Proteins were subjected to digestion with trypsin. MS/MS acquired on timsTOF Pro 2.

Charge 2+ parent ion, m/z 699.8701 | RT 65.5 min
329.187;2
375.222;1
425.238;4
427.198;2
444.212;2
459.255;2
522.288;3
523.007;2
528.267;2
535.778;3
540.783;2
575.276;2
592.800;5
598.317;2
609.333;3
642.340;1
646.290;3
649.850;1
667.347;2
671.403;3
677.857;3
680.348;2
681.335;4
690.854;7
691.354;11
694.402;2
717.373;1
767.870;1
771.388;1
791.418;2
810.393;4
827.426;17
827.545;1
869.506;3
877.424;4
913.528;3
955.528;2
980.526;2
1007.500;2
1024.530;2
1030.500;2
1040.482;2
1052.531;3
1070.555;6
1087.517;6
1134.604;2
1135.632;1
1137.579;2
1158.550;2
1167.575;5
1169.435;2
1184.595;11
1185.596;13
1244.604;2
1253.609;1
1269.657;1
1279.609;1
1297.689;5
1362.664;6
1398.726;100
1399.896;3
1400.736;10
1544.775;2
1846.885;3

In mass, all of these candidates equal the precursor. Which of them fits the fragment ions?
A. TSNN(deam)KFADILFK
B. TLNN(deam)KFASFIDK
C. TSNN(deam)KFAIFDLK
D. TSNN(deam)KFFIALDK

The peptide is TLNN(deam)KFASFIDK (B). b and y ions that find a matching peak: 1 for A, 16 for B, 5 for C and 4 for D.

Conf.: very strong, 99%
Peak annotations: 329.187 -> b3; 375.222 -> y3; 444.212 -> b4; 522.288 -> y4; 535.778 -> y9++; 592.800 -> y10++; 609.333 -> y5; 680.348 -> y6; 690.854 -> prec-H2O++; 691.354 -> prec-NH3++; 810.393 -> y7-NH3; 827.426 -> y7; 877.424 -> b8; 955.528 -> y8; 1007.500 -> b9-NH3; 1024.530 -> b9; 1052.531 -> y9-H2O; 1070.555 -> y9; 1137.579 -> b10; 1167.575 -> y10-NH3; 1184.595 -> y10; 1185.596 -> y10 iso1; 1297.689 -> y11; 1398.726 -> prec